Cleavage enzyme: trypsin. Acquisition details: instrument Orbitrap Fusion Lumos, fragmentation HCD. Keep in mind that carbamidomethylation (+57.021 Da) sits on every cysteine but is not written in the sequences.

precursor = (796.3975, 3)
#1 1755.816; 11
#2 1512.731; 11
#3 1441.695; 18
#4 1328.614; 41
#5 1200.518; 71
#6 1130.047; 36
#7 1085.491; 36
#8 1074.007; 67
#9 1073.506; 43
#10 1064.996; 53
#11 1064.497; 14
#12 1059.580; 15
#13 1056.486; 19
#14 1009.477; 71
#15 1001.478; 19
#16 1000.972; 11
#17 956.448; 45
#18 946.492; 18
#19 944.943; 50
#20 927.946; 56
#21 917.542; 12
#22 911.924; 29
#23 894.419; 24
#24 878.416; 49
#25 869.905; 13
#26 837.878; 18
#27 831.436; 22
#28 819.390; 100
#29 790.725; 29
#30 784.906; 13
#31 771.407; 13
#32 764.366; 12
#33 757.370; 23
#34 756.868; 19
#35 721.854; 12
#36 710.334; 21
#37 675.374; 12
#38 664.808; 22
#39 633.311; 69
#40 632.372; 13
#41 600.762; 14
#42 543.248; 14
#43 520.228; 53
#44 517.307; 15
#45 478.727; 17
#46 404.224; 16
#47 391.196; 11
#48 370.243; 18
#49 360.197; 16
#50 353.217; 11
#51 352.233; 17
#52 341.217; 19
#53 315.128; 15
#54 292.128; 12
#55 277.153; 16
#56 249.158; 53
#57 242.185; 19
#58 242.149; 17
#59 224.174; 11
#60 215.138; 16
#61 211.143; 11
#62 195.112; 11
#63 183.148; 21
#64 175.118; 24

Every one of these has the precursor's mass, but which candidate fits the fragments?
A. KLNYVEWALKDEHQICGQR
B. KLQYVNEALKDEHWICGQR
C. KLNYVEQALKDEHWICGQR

KLQYVNEALKDEHWICGQR, choice B. b and y ions that find a matching peak: 7 for A, 28 for B and 22 for C.

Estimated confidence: 0.99
Ions assigned: y1 = 175.118, b2-H2O = 224.174, internal LQ = 242.149, b2 = 242.185, internal QY = 292.128, internal NEA = 315.128, b3-H2O = 352.233, b3-NH3 = 353.217, y3 = 360.197, b3 = 370.243, internal QYV = 391.196, y7^2+ = 478.727, y4 = 520.228, y8^2+ = 543.248, y9^2+ = 600.762, b5 = 632.372, y5 = 633.311, y10^2+ = 664.808, y12^2+ = 756.868, y12^2+ isotope = 757.370, b13^2+ = 784.906, prec-NH3^3+ = 790.725, y6 = 819.390, y14-NH3^2+ = 869.905, y14^2+ = 878.416, y15^2+ = 927.946, b8 = 946.492, y7 = 956.448, y16-NH3^2+ = 1000.972, y16-NH3^2+ isotope = 1001.478, y16^2+ = 1009.477, b9 = 1059.580, y17-H2O^2+ = 1064.497, y17-NH3^2+ = 1064.996, y17^2+ = 1073.506, y17^2+ isotope = 1074.007, y8 = 1085.491, y18^2+ = 1130.047, y9 = 1200.518, y10 = 1328.614, y11 = 1441.695, y12 = 1512.731, y14 = 1755.816